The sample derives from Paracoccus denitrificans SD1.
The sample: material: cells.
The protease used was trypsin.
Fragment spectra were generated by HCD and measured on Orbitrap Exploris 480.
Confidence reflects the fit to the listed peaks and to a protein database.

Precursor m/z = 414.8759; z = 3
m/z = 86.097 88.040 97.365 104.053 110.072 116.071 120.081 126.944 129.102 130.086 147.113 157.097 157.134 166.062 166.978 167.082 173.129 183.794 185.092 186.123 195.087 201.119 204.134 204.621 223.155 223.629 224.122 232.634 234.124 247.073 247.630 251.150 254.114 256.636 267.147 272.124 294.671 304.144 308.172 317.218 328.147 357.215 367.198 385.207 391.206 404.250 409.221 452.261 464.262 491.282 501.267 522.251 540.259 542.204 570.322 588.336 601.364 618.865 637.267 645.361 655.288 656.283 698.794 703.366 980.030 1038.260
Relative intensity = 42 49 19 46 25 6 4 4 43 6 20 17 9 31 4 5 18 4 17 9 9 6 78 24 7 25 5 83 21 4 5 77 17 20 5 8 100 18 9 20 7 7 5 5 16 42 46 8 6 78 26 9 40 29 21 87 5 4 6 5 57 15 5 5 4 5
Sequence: IHGTMDPSSIGK 99%
Modified residues: none
Chemical formula: C52H87N15O18S
Calculated mass: 1241.6074 Da
Explained intensity: 70%
Protein match: ErfK/YbiS/YcfS/YnhG family protein (Pden_0807, A1B075)
Location: 171-182
Organism: Paracoccus denitrificans
Neutral mass: 1241.606 Da
Annotated peaks:
imm(L/I): 86.097
imm(D): 88.040
imm(M): 104.053
imm(H): 110.072
y1-H2O: 129.102
y1-NH3: 130.086
y1: 147.113
PS-CO internal: 157.097
PS-H2O internal: 167.082
PS internal: 185.092
y2-H2O: 186.123
HG internal: 195.087
y2: 204.134
a2: 223.155
MD internal: 247.073
b2: 251.150
PSS-H2O internal: 254.114
PSS internal: 272.124
y6^2+: 294.671
b3: 308.172
y3: 317.218
b6^2+: 328.147
PSSI internal: 385.207
b4-H2O: 391.206
y4: 404.250
b4: 409.221
y5: 491.282
b5-H2O: 522.251
b5: 540.259
y6-H2O: 570.322
y6: 588.336
b6: 655.288
y7: 703.366